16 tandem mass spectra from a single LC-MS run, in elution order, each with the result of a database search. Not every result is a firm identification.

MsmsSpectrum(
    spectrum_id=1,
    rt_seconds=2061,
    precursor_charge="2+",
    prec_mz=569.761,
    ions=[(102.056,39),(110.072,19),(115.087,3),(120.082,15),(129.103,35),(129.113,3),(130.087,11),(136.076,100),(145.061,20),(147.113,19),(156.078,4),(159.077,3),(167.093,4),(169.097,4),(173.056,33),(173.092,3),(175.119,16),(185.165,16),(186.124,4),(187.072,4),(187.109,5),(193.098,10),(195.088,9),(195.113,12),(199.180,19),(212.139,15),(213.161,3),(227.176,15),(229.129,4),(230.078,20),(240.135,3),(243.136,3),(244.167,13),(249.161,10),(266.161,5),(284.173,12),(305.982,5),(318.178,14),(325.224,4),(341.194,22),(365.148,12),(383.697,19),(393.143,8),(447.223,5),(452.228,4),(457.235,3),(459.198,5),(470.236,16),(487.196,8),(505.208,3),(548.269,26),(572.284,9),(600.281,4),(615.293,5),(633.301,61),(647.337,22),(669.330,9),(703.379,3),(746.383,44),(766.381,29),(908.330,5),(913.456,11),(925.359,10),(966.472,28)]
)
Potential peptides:
#1 [Carbamyl]-EGYIYEGHK (fairly confident)
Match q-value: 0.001
Peak labels: 136.076 is Imm-Y | 633.301 is y5 | 746.383 is y6 | 102.056 is Imm-E | 129.103 is y1-18 | 173.056 is b1 | 966.472 is y8 | 341.194 is y3 | 145.061 is a1 | 230.078 is b2 | 147.113 is y1 | 110.072 is Imm-H | 470.236 is y4 | 365.148 is a3 | 284.173 is y2 | 130.087 is y1-17 | 195.088 is internal-GH | 487.196 is internal-YEGH | 393.143 is b3 | 266.161 is y2-18 | 615.293 is y5-18 | 187.072 is internal-EG | 167.093 is internal-GH-28 | 452.228 is y4-18 | 159.077 is internal-EG-28

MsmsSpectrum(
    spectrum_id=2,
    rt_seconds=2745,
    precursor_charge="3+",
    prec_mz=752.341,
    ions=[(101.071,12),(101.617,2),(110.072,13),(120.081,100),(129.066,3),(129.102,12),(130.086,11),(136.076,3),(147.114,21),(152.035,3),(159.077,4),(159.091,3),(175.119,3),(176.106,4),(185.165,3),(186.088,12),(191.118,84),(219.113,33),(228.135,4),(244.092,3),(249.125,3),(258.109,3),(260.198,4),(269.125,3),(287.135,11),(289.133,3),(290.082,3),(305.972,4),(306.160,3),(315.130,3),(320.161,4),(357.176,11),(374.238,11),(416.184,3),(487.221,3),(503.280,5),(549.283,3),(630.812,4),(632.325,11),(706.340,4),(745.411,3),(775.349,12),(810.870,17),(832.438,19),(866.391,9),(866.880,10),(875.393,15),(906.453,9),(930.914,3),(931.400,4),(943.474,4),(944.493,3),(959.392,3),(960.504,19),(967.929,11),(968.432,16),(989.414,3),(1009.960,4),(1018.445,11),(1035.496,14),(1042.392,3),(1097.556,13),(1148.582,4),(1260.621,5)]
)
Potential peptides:
#1 AFTGQEAC[Carbamidomethyl]EYHQSLEENIK as its M+1 isotope (confident)
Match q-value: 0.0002
Peak labels: 120.081 is Imm-F | 191.118 is a2 | 219.113 is b2 | 147.114 is y1 | 832.438 is y7 | 960.504 is y8 | 810.870 is y13^2+ | 968.432 is y16^2+ 13C | 875.393 is y14^2+ | 1097.556 is y9 | 110.072 is Imm-H | 129.102 is y1-18 | 101.071 is Imm-Q | 186.088 is internal-GQ | 775.349 is y12^2+ | 130.086 is y1-17 | 287.135 is internal-TGQ | 374.238 is y3 | 357.176 is internal-ENI | 967.929 is y16^2+ | 632.325 is y5 | 1018.445 is y17^2+ | 866.880 is y14-17^2+ | 866.391 is y14-18^2+ | 1260.621 is y10 | 503.280 is y4 | 228.135 is internal-NI | 320.161 is b3 | 159.077 is internal-TG | 943.474 is y8-17 | 260.198 is y2 | 630.812 is y10^2+ | 269.125 is internal-TGQ-18 | 487.221 is b5-18 | 930.914 is y15-17^2+ | 745.411 is y6 | 549.283 is y9^2+ | 989.414 is b17-17^2+ | 315.130 is internal-GQE | 244.092 is internal-EN | 249.125 is internal-FT | 290.082 is internal-C[Carbamidomethyl]E | 258.109 is internal-QE | 136.076 is Imm-Y

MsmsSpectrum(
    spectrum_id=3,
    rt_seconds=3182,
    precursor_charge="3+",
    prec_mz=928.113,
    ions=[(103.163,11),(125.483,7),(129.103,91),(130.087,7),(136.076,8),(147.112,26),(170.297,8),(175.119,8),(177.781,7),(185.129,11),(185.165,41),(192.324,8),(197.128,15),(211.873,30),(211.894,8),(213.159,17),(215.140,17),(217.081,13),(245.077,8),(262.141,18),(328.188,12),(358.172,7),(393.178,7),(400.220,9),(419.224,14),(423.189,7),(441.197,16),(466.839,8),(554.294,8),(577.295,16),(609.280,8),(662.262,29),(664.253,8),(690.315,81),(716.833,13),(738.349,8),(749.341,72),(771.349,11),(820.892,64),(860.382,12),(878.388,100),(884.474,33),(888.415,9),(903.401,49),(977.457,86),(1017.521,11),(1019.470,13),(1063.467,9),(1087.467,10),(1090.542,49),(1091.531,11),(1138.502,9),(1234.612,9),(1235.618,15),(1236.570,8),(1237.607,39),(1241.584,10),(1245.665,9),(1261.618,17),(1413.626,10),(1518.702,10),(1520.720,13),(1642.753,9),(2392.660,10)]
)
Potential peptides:
#1 LADC[Carbamidomethyl]AEKDPSKSEIFLVEGDSAGGSAK as its M+1 isotope (fairly confident)
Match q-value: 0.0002
Peak labels: 878.388 is y10 | 129.103 is y1-18 | 977.457 is y11 | 749.341 is y9 | 1090.542 is y12 | 903.401 is b8 | 1237.607 is y13 | 147.112 is y1 | 577.295 is y7 | 419.224 is y5 | 860.382 is y10-18 | 771.349 is b7-17 | 185.129 is b2 | 1241.584 is y24^2+ | 1087.467 is b10 | 1413.626 is b13-18 | 400.220 is internal-PSKS | 130.087 is y1-17

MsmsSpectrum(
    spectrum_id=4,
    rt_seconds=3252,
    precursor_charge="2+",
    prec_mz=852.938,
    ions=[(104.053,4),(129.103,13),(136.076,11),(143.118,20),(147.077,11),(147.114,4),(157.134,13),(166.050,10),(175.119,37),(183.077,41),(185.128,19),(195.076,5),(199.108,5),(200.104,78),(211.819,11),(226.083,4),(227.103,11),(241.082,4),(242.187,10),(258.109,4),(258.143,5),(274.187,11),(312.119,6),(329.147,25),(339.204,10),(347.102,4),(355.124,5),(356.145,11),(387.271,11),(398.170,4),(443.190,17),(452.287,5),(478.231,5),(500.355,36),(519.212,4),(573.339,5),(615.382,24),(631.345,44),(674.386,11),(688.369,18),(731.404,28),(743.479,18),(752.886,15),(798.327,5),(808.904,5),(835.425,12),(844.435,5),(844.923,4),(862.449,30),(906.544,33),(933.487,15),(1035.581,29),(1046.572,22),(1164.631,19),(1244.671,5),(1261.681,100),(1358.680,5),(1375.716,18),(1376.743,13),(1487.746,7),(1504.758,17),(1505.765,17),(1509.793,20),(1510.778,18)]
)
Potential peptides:
#1 AQENPEEYKDLLVR as its M+1 isotope (confident)
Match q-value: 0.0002
Peak labels: 1261.681 is y10 | 200.104 is b2 | 631.345 is y10^2+ | 183.077 is b2-17 | 175.119 is y1 | 500.355 is y4 | 906.544 is y7 | 1035.581 is y8 | 329.147 is b3 | 615.382 is y5 | 1164.631 is y9 | 688.369 is y11^2+ | 743.479 is y6 | 1375.716 is y11 | 1505.765 is y12 13C | 1504.758 is y12 | 443.190 is b4 | 752.886 is y12^2+ | 274.187 is y2 | 356.145 is internal-PEE | 227.103 is internal-PE | 387.271 is y3 | 136.076 is Imm-Y | 1487.746 is y12-17 | 312.119 is b3-17 | 798.327 is b7 | 199.108 is internal-PE-28 | 258.109 is internal-QE | 519.212 is internal-PEEY

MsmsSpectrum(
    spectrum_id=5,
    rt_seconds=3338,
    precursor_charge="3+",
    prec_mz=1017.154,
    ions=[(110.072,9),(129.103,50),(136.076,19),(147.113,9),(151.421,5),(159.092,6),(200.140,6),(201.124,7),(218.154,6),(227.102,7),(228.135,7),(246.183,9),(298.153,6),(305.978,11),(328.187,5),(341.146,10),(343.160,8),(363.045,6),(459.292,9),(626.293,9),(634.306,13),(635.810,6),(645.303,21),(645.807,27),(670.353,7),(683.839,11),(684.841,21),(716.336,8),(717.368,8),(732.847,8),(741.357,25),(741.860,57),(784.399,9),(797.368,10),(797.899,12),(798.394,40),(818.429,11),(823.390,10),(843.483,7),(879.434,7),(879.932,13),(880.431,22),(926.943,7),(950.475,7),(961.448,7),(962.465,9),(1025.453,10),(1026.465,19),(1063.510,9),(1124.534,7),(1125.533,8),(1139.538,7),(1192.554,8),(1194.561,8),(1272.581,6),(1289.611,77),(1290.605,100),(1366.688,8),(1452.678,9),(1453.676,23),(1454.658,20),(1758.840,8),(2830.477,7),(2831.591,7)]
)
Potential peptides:
#1 KWSEEHKDVQVDIYPENMTEENVVK as its M+3 isotope (confident)
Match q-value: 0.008
Peak labels: 1290.605 is y11 13C | 1289.611 is y11 | 741.860 is b12^2+ 13C | 129.103 is y1-18 | 645.807 is y11^2+ 13C | 741.357 is b12^2+ | 1453.676 is y12 13C | 880.431 is b14^2+ 13C2 | 645.303 is y11^2+ | 136.076 is Imm-Y | 879.932 is b14^2+ 13C | 634.306 is b10^2+ | 797.899 is b13^2+ | 818.429 is y7 | 683.839 is b11^2+ | 341.146 is internal-PEN | 797.368 is b6 | 147.113 is y1 | 459.292 is y4 | 1063.510 is y9 | 110.072 is Imm-H | 1452.678 is y12 | 246.183 is y2 | 1125.533 is y19^2+ | 1192.554 is y10 | 732.847 is b12-17^2+ | 343.160 is internal-DVQ | 717.368 is y6 | 1366.688 is b11 | 879.434 is b14^2+ | 1139.538 is b9 | 298.153 is b2-17 | 159.092 is Imm-W | 1272.581 is y11-17 | 328.187 is internal-VDI

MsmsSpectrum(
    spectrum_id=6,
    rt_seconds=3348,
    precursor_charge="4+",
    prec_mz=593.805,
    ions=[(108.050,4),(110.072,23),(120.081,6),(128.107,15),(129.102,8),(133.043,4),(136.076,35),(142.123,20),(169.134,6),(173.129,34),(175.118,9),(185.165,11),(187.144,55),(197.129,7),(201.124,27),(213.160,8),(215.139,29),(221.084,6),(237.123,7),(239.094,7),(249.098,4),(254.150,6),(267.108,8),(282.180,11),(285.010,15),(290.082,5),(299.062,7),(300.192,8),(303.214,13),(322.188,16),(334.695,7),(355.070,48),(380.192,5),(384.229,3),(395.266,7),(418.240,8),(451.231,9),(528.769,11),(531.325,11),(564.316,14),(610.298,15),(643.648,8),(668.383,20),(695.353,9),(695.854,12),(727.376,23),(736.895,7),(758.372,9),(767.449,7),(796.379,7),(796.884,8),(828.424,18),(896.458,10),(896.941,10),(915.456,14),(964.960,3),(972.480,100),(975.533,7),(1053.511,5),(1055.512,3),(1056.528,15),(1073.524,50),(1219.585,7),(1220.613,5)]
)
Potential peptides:
#1 VTIEHSLSDGLYC[Carbamidomethyl]EVHIDRK as its M+1 isotope (fairly confident)
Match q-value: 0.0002
Peak labels: 136.076 is Imm-Y | 173.129 is a2 | 201.124 is b2 | 110.072 is Imm-H | 668.383 is y5 | 610.298 is y9^2+ | 1056.528 is y8 | 303.214 is y2 | 695.854 is y11^2+ 13C | 531.325 is y4 | 528.769 is y8^2+ | 695.353 is y11^2+ | 796.884 is y13^2+ 13C | 129.102 is y1-18 | 418.240 is y3 | 643.648 is y16^3+ | 767.449 is y6 | 1219.585 is y9 | 334.695 is y5^2+ | 796.379 is y13^2+ | 380.192 is internal-IEH | 133.043 is Imm-C(cam) | 384.229 is y6^2+ | 964.960 is y16^2+

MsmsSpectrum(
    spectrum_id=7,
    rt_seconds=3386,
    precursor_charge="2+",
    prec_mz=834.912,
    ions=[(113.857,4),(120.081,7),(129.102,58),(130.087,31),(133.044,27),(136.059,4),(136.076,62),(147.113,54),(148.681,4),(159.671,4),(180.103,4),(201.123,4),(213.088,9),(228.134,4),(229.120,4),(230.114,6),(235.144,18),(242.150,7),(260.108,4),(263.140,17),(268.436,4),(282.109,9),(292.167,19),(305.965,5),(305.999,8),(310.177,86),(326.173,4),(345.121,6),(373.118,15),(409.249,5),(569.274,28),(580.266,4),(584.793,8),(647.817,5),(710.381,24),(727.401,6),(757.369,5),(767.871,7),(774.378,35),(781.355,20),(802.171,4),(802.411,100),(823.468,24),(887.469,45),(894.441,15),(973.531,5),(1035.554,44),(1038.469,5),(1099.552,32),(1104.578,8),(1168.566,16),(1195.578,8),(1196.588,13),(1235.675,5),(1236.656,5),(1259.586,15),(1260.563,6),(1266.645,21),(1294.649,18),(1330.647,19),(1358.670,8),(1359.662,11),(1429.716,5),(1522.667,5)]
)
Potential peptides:
#1 LM[Oxidation]IREDLPDC[Carbamidomethyl]VYK as its M+1 isotope (confident)
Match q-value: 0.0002
Peak labels: 802.411 is precursor-64^2+ | 310.177 is y2 | 136.076 is Imm-Y | 129.102 is y1-18 | 147.113 is y1 | 887.469 is b7 | 1035.554 is b9-64 | 774.378 is b6 | 1099.552 is b9 | 130.087 is y1-17 | 569.274 is y4 | 133.044 is Imm-C(cam) | 710.381 is b6-64 | 823.468 is b7-64 | 781.355 is y6 | 292.167 is y2-18 | 1330.647 is a11 | 235.144 is internal-VY-28 | 1294.649 is b11-64 | 263.140 is internal-VY | 1259.586 is b10 | 373.118 is internal-PDC[Carbamidomethyl] | 894.441 is y7 | 1196.588 is b10-64 13C | 1359.662 is b11 13C | 213.088 is internal-PD | 1195.578 is b10-64 | 1358.670 is b11 | 647.817 is y10^2+ | 409.249 is y3 | 757.369 is b6-17 | 326.173 is internal-DLP | 260.108 is internal-C[Carbamidomethyl]V | 201.123 is internal-DL-28 | 229.120 is internal-DL

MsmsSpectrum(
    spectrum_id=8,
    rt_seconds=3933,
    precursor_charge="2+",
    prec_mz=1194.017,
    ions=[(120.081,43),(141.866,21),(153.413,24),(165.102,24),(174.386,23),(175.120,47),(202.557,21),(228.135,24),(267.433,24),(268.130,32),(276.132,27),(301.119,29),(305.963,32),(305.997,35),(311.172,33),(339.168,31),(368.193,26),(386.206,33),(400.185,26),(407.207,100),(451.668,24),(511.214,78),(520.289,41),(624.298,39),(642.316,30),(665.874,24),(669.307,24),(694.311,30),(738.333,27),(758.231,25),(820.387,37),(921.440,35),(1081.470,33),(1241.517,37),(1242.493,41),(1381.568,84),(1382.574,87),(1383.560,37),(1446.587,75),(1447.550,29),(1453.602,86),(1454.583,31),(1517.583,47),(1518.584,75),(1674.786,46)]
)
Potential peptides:
#1 EVGADGINLAGM[Oxidation]C[Carbamidomethyl]C[Carbamidomethyl]TGNEITMR as its M+2 isotope (fairly confident)
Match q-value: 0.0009
Peak labels: 407.207 is y3 | 1382.574 is y12-64 13C | 1381.568 is y12-64 | 511.214 is b6-18 | 1446.587 is b14-18 | 175.120 is y1 | 520.289 is y4 | 624.298 is b7-18 | 820.387 is y7 | 1241.517 is y10 | 921.440 is y8 | 1081.470 is y9 | 268.130 is b3-18 | 339.168 is b4-18 | 642.316 is b7 | 1447.550 is b14-17 | 738.333 is b8-18 | 228.135 is internal-VGA

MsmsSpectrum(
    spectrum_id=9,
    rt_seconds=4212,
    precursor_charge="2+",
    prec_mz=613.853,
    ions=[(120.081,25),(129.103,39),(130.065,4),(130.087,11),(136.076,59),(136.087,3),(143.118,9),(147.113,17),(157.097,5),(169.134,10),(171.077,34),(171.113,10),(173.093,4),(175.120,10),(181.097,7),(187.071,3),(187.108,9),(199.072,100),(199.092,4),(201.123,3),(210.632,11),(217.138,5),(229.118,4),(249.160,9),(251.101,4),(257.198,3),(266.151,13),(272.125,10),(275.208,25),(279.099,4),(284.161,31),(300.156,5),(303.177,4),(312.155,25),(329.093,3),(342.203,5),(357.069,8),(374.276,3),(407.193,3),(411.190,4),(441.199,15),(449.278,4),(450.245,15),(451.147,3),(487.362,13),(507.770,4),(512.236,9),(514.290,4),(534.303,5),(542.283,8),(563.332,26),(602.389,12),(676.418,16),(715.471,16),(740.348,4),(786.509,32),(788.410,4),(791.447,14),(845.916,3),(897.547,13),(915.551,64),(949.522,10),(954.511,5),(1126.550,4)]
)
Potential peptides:
#1 [Delta:H(2)C(2)]-DGIEALDLVKK (fairly confident)
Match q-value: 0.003
Peak labels: 199.072 is b2 | 915.551 is y8 | 129.103 is y1-18 | 171.077 is a2 | 786.509 is y7 | 284.161 is a3 | 312.155 is b3 | 275.208 is y2 | 147.113 is y1 | 715.471 is y6 | 441.199 is b4 | 487.362 is y4 | 897.547 is y8-18 | 602.389 is y5 | 130.087 is y1-17 | 171.113 is internal-GI | 143.118 is internal-GI-28 | 512.236 is b5 | 342.203 is internal-LDL | 300.156 is internal-GIE | 229.118 is internal-LD | 740.348 is b7 | 449.278 is y8-18^2+ | 257.198 is y2-18 | 201.123 is internal-LD-28 | 374.276 is y3

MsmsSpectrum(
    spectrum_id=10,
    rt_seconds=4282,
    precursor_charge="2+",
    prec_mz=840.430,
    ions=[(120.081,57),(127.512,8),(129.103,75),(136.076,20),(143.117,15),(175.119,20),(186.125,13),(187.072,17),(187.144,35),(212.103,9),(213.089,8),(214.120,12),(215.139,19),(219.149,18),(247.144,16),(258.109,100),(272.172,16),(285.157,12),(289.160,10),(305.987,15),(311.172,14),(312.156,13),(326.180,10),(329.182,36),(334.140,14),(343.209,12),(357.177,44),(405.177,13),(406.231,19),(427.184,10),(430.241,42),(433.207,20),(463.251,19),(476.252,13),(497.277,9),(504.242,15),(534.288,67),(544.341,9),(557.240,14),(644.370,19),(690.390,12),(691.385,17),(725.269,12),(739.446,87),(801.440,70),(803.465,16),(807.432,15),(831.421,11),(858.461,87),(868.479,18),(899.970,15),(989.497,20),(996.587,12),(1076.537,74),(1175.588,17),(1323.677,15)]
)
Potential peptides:
#1 ADAVFVSMGPGIAGTGTK as its M+1 isotope (confident)
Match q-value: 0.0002
Peak labels: 258.109 is b3 | 858.461 is y10 | 129.103 is y1-18 | 1076.537 is y12 | 801.440 is y9 | 534.288 is y6 | 120.081 is Imm-F | 357.177 is b4 | 329.182 is a4 | 989.497 is y11 | 433.207 is internal-DAVF | 463.251 is y5 | 406.231 is y4 | 219.149 is internal-VF-28 | 1175.588 is y13 | 187.072 is b2 | 247.144 is internal-VF | 504.242 is b5 | 476.252 is a5 | 831.421 is precursor-17^2+ | 212.103 is internal-GPG

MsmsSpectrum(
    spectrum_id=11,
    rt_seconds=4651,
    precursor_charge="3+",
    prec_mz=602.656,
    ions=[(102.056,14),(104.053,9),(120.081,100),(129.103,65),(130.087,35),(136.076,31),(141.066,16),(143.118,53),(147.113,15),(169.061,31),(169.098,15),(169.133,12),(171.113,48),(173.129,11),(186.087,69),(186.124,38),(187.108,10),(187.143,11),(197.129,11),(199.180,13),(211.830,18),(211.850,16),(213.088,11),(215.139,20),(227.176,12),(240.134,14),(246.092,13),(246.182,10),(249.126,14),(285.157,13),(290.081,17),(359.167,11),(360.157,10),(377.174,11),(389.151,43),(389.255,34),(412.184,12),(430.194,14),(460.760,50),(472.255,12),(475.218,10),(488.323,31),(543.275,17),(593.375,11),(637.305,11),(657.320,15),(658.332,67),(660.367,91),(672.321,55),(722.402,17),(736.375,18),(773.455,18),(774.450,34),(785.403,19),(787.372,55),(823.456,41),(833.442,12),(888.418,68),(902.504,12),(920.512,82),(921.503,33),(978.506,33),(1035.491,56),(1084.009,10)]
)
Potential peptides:
#1 N[Deamidated]GKEIELTPTEFSIVK (fairly confident)
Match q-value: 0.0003
Peak labels: 120.081 is Imm-F | 920.512 is y8 | 129.103 is y1-18 | 672.321 is b6 | 460.760 is y8^2+ | 823.456 is y7 | 130.087 is y1-17 | 215.139 is y4-17^2+ | 785.403 is b7 | 722.402 is y6 | 543.275 is b5 | 147.113 is y1 | 430.194 is b4 | 102.056 is Imm-E | 412.184 is b4-18 | 902.504 is y8-18 | 246.182 is y2 | 475.218 is internal-PTEF

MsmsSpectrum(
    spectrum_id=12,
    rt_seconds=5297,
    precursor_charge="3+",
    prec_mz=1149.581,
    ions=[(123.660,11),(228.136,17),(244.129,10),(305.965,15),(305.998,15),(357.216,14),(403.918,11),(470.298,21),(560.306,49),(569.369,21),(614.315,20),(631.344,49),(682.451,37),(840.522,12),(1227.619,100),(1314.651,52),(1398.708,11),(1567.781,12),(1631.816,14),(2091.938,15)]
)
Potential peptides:
#1 KDIIVLSAGC[Carbamidomethyl]STGGLENVGLM[Oxidation]SPGAEELAGENLK as its M+1 isotope (fairly confident)
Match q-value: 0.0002
Peak labels: 1227.619 is y12 | 1314.651 is y13 | 631.344 is y6 | 560.306 is y5 | 682.451 is b6 | 470.298 is b4 | 569.369 is b5 | 614.315 is y12^2+ | 228.136 is internal-NL | 357.216 is b3 | 1631.816 is y16 | 840.522 is b8 | 244.129 is b2

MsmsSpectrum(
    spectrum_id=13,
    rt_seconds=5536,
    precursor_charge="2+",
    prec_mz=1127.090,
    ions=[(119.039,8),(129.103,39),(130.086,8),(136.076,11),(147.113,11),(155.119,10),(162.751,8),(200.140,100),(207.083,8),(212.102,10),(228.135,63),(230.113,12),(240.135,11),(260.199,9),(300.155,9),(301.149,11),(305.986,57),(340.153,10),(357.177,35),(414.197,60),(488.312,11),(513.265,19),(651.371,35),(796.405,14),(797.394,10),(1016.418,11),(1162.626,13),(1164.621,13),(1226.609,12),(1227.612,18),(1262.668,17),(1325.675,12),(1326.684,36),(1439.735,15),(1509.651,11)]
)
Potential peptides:
#1 NIEGVQTALVNTM[Oxidation]NVYDILK as its M+2 isotope (fairly confident)
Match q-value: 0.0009
Peak labels: 200.140 is a2 | 228.135 is b2 | 414.197 is b4 | 129.103 is y1-18 | 1326.684 is y11 13C | 651.371 is y5 | 357.177 is b3 | 513.265 is b5 | 1227.612 is y10 13C | 1226.609 is y10 | 230.113 is internal-QT | 1325.675 is y11 | 301.149 is internal-QTA | 147.113 is y1 | 136.076 is Imm-Y | 488.312 is y4 | 212.102 is internal-QT-18 | 340.153 is b3-17 | 260.199 is y2 | 300.155 is internal-IEG | 130.086 is y1-17

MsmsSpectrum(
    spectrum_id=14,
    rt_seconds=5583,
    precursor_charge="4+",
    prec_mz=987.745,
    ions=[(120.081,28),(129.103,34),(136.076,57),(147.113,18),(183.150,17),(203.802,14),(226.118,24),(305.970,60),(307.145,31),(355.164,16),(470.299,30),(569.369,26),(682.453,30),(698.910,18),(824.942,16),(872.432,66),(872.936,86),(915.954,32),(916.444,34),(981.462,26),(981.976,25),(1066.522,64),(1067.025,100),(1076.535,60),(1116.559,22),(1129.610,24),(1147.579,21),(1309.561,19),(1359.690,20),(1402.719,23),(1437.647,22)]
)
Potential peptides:
#1 KDIIVLSAGC[Carbamidomethyl]STGGLENVGLMSPGAEELAGENLKEVC[Carbamidomethyl]K as its M+2 isotope (leaning)
#2 KDIIVLSAGC[Carbamidomethyl]STGGLEN[Deamidated]VGLMSPGAEELAGENLKEVC[Carbamidomethyl]K as its M+1 isotope (doubtful)
Peak labels (best match): 1067.025 is y20^2+ 13C | 872.936 is y16^2+ 13C | 872.432 is y16^2+ | 1066.522 is y20^2+ | 1076.535 is y9 | 129.103 is y1-18 | 915.954 is y17^2+ | 307.145 is y2 | 470.299 is b4 | 682.453 is b6 | 981.462 is y18^2+ | 569.369 is b5 | 226.118 is b2-18 | 1147.579 is y10 | 1359.690 is b14 | 147.113 is y1 | 355.164 is internal-PGAE

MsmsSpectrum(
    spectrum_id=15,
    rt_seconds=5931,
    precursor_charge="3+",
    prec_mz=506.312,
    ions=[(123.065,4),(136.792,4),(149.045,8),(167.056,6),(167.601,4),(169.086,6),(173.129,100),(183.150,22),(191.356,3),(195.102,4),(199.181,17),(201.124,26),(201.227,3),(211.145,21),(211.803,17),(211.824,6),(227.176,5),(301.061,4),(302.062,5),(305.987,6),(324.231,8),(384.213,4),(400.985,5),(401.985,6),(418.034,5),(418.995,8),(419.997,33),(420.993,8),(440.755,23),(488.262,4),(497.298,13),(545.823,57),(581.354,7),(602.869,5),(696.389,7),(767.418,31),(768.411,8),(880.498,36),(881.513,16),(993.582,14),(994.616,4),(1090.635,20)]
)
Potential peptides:
#1 SIILPLLADH[Carbamidomethyl]VLR (leaning)
Peak labels: 173.129 is a2 | 545.823 is y9^2+ | 880.498 is y7 | 767.418 is y6 | 201.124 is b2 | 440.755 is y7^2+ | 183.150 is internal-LP-28 | 211.145 is internal-LP | 1090.635 is y9 | 199.181 is internal-II-28 | 993.582 is y8 | 497.298 is y8^2+ | 324.231 is internal-ILP | 581.354 is y4 | 227.176 is internal-II | 384.213 is y6^2+

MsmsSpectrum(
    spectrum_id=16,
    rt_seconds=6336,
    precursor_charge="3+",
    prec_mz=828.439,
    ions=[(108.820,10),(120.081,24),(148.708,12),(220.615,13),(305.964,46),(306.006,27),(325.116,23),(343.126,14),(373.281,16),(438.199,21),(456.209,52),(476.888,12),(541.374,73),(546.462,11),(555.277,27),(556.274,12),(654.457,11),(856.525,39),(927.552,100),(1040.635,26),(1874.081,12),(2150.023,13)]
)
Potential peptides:
#1 [Carbamyl]-DSPLVVGVGEGENFIASDIPALLK (tentative)
Peak labels: 927.552 is y9 | 541.374 is y5 | 456.209 is b4 | 555.277 is b5 | 1040.635 is y10 | 120.081 is Imm-F | 325.116 is b3-18 | 438.199 is b4-18 | 373.281 is y3 | 343.126 is b3 | 654.457 is y6

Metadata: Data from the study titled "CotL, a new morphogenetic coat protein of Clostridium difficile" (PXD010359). Sample species: Clostridioides difficile 630. The study characterises CotL, a spore coat protein of Clostridioides difficile needed for assembly of the spore coat and exosporium. Shotgun proteomics of purified spores was used to identify spore proteins. Only one run, from strain 630 spores, is deposited here. Sample conditions: strain: 630; material: spores; extract: total spore proteins, urea 8 M. Digestion was done with trypsin. Instrument: Q Exactive HF (fragmentation by HCD).